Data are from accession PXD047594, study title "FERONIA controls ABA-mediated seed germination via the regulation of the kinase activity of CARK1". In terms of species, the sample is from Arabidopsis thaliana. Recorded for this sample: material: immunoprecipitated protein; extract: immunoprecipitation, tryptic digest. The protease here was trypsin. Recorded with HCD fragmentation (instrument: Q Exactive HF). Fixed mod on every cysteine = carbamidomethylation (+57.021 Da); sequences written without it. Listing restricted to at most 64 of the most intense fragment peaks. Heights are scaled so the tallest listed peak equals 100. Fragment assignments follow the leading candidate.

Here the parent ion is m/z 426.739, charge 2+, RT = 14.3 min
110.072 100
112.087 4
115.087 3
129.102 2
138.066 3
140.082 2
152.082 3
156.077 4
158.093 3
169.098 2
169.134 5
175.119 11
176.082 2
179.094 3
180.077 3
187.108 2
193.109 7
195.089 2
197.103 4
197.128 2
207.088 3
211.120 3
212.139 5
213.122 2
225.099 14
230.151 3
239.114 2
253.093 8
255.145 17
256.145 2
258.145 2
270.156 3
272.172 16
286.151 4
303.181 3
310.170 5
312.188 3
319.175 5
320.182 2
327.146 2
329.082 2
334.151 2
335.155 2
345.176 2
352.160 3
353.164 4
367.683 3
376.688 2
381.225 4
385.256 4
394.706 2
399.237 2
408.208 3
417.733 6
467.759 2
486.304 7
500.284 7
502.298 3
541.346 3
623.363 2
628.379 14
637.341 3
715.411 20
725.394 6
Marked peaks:
175.119 y1+
272.172 y2+
628.379 y5+
715.411 y6+
225.099 b2+
158.093 y1-NH3+
255.145 y2-NH3+
207.088 b2-H2O+
197.103 a2+
417.733 prec-H2O++
110.072 imm(H)
112.087 imm(R-NH3)
Peptide matches:
- HSDLKPR: fair
Precursor neutral mass: 851.463 Da